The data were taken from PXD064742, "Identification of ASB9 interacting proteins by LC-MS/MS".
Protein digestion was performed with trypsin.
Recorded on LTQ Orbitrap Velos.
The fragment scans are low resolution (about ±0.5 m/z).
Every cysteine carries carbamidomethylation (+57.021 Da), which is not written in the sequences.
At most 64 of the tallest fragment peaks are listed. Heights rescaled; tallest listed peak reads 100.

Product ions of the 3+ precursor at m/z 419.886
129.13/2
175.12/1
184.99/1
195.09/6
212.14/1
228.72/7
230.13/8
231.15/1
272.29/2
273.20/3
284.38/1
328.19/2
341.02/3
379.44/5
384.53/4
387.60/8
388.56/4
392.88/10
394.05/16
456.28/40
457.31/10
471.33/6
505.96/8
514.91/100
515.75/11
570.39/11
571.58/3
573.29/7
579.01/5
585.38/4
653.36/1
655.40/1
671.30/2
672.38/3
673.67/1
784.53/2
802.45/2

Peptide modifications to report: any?
No, none to report.

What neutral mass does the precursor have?
Taking the proton mass 1.00728 off the m/z and then multiplying by 3 gives 1256.636 Da.

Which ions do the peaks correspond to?
228.72 [y4²⁺], 230.13 [b2], 272.29 [y2], 392.88 [b7-H2O²⁺], 456.28 [y4], 457.31 [y4+i], 471.33 [y8²⁺], 505.96 [y9-H2O²⁺], 514.91 [y9²⁺], 579.01 [y10²⁺], 585.38 [y5], 802.45 [b7]

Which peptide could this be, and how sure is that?
TQSDKLEPSPR
Match probability: 99%

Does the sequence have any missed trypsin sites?
Count: 1. Location: after K5.

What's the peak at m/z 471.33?
Ion y8²⁺ is the peak at m/z 471.33: the last 8 residues (DKLEPSPR), charge 2+.

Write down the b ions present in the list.
b2 and b7.